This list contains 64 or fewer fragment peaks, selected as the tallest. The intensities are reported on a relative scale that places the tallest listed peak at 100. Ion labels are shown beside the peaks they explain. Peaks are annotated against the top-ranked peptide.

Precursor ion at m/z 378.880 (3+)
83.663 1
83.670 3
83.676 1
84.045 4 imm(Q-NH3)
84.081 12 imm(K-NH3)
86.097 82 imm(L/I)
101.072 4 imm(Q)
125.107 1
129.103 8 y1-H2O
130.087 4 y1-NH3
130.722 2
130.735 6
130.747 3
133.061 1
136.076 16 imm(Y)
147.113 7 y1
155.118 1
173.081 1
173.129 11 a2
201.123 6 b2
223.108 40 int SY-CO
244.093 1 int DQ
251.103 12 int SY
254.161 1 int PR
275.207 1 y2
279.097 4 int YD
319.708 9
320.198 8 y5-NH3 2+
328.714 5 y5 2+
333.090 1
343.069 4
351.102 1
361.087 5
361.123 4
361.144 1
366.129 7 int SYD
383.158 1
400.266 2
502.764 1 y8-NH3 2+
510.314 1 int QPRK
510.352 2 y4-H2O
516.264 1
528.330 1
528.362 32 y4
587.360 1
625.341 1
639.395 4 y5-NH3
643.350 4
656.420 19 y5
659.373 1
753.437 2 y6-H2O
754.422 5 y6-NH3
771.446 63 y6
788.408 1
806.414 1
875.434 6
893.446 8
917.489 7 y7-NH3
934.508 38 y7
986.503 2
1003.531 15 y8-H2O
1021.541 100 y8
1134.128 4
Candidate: LSYDQPRKK
Match probability: 99%
Runners-up: none in contention
PTMs: none
Explained intensity: 86%
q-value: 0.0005
Residues whose order the peaks leave open: P6-R7

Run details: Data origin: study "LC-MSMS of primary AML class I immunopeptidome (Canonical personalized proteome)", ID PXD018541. Organism: Homo sapiens. Conditions of this sample: material: leukemic blasts; clinical group: acute myeloid leukemia; extract: MHC class I peptides. A protease was not used on the sample before the peptides were measured. Spectra were acquired on Q Exactive HF.